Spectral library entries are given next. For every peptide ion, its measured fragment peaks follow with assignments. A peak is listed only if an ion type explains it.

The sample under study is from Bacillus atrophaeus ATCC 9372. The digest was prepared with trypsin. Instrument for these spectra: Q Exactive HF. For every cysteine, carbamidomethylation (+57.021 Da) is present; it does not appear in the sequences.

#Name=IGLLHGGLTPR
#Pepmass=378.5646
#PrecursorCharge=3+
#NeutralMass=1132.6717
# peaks
86.097 | 9999 = imm L/I
110.071 | 2544 = imm H
143.118 | 821 = a2
171.112 | 771 = b2
175.118 | 309 = y1
195.087 | 212 = int(HG)
223.155 | 260 = int(LH-28)
251.149 | 528 = int(LH)
255.144 | 477 = y2-17
272.171 | 337 = y2
284.197 | 171 = b3
360.200 | 169 = y7-18^2
365.192 | 157 = int(LHGG)
369.205 | 4440 = y7^2
373.221 | 211 = y3
421.255 | 517 = int(GLLH)
425.748 | 1124 = y8^2
482.293 | 161 = y9^2
486.302 | 158 = y4
501.797 | 144 = y10-18^2
510.800 | 2663 = y10^2
543.324 | 770 = y5
600.345 | 4560 = y6
737.404 | 1843 = y7
850.492 | 306 = y8
ID confidence: 99%

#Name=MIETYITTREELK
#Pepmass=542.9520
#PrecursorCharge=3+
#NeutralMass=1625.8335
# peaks
129.102 | 2636 = y1-18
130.086 | 1100 = y1-17
136.076 | 9999 = imm Y
147.112 | 1463 = y1
197.128 | 330 = int(IT-18)
213.086 | 684 = int(ET-18)
215.139 | 427 = int(IT)
217.136 | 5727 = a2
231.097 | 397 = int(ET)
237.123 | 568 = int(TY-28)
243.133 | 528 = int(IE)
245.131 | 624 = b2
260.197 | 1210 = y2
265.117 | 519 = int(TY)
344.180 | 314 = int(IET)
576.816 | 629 = y9^2
627.340 | 1131 = y10^2
675.321 | 706 = b11-18^2
691.862 | 2118 = y11^2
748.403 | 1047 = y12^2
775.437 | 344 = y6
876.476 | 1847 = y7
989.565 | 1109 = y8
1152.614 | 581 = y9
ID confidence: 99%

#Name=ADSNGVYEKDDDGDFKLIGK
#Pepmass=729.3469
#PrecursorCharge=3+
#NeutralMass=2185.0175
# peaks
159.076 | 5122 = a2
186.124 | 2329 = y2-18
187.071 | 9210 = b2
202.082 | 2355 = int(SN)
204.134 | 8797 = y2
259.105 | 1689 = int(SNG)
271.141 | 1740 = int(NGV)
274.102 | 2407 = b3
317.217 | 6614 = y3
353.235 | 3573 = y6^2
374.129 | 1712 = int(DSNG)
430.303 | 4485 = y4
439.262 | 3445 = y8^2
496.774 | 1950 = y9^2
558.394 | 1944 = y5
667.325 | 1827 = y12-17^2
675.847 | 5376 = y12^2
705.463 | 3902 = y6
731.362 | 2785 = y13-18^2
740.361 | 3014 = y13^2
812.897 | 1588 = y14-18^2
821.899 | 9999 = y14^2
871.439 | 2598 = y15^2
877.514 | 4028 = y8
891.439 | 2595 = y16-17^2
899.946 | 4195 = y16^2
900.454 | 5445 = y16^2 M+1
956.963 | 2672 = y17^2
991.493 | 2896 = y18-18^2
1000.481 | 3956 = y18^2
1222.585 | 3851 = y11
1350.685 | 2388 = y12
1481.555 | 1830 = b14
ID confidence: 99%